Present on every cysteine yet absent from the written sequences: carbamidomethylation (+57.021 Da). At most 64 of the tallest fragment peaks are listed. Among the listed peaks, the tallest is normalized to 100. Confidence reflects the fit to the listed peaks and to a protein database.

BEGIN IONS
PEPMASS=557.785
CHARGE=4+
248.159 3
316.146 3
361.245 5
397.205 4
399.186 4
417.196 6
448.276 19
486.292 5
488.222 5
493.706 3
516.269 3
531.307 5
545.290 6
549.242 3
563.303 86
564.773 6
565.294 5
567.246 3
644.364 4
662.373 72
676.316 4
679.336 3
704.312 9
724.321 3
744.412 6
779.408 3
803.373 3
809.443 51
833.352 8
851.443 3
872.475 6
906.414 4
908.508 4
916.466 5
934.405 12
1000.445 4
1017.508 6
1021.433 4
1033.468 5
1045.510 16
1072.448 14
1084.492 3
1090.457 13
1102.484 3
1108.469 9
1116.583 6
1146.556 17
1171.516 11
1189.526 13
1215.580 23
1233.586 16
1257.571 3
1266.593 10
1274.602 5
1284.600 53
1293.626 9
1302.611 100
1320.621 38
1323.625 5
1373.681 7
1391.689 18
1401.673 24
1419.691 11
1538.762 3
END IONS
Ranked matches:
* [Formyl]-LVSNHSLHETSSVFVDSLTK | 0.80
Neutral mass: 2227.111 Da
Marked peaks: 248.159 = y2+ | 361.245 = y3+ | 417.196 = DSLT internal | 448.276 = y4+ | 545.290 = y5-H2O+ | 563.303 = y5+ | 564.773 = b10-H2O++ | 644.364 = y6-H2O+ | 662.373 = y6+ | 779.408 = b7+ | 809.443 = y7+ | 908.508 = y8+ | 916.466 = b8+ | 1017.508 = a9+ | 1045.510 = b9+ | 1146.556 = b10+ | 1215.580 = b11-H2O+ | 1233.586 = b11+ | 1302.611 = b12-H2O+ | 1320.621 = b12+ | 1391.689 = a13+ | 1401.673 = b13-H2O+ | 1419.691 = b13+

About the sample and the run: Origin (species): Homo sapiens. The sample was digested using trypsin. Source instrument: timsTOF Pro. These are deconvoluted peaks, so an ion of higher charge, the precursor included, can appear at its 1+ m/z.